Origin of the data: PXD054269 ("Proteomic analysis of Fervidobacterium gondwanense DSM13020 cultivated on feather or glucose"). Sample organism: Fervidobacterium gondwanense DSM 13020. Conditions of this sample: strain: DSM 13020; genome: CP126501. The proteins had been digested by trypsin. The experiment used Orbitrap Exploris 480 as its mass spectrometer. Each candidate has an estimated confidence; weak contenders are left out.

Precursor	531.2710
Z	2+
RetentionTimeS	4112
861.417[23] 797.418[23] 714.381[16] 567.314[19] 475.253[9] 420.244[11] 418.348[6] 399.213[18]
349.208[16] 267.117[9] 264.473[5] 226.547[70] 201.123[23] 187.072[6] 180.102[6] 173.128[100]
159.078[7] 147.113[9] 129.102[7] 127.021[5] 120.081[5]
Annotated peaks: 173.128 (a2) | 861.417 (y7) | 797.418 (y7-CH4SO) | 201.123 (b2) | 567.314 (y5) | 714.381 (y6) | 349.208 (y3) | 420.244 (y4) | 147.113 (y1) | 129.102 (y1-H2O) | 120.081 (F immonium)
Potential peptides:
  SIM(ox)FFATTK - very high
PTMs: oxidation on M3
Theoretical neutral mass: 1060.5263 Da
Matched intensity: 64%
Source protein: Pyruvate, phosphate dikinase (SAMN02745226_00613, A0A1M7S7Q3)
Organism: Fervidobacterium gondwanense
Precursor neutral mass: 1060.527 Da
Residues the ladder does not order: S1-I2